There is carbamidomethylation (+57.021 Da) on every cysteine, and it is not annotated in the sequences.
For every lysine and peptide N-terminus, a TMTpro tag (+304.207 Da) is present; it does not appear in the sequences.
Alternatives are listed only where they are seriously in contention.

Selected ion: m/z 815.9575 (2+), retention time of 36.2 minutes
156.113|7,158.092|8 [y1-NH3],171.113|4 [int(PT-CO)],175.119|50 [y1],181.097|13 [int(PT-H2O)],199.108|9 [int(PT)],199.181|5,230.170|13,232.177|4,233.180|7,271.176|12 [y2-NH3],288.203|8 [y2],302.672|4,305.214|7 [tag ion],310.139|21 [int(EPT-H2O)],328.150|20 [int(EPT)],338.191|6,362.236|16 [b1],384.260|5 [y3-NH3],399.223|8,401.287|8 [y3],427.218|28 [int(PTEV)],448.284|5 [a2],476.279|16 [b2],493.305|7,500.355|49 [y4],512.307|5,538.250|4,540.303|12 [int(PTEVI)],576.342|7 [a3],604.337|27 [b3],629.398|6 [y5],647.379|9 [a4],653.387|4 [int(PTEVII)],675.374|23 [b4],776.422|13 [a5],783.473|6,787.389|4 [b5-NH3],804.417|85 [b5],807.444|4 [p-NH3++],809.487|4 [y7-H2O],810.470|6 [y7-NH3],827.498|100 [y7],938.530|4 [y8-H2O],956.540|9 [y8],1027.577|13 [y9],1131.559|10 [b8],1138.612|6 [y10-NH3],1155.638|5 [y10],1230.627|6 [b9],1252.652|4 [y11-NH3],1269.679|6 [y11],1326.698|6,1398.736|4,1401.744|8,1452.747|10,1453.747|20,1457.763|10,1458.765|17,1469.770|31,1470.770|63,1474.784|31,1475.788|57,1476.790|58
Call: GNQAEPTEVIIR
Match probability: 99%
Calculated mass: 1629.9011 Da; Error: -0.4 ppm; Intensity explained: 62%; Backbone bonds with an ion: 10 of 11; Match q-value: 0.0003; Taxon: Rattus norvegicus; Neutral mass: 1629.900 Da; Stretches of unproven order: P6-T7

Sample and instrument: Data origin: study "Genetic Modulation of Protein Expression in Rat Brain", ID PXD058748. Sample source (organism): Rattus norvegicus. Sample details: material: whole brain. Proteolytic enzyme: trypsin. Acquisition details: instrument Orbitrap Fusion, fragmentation HCD.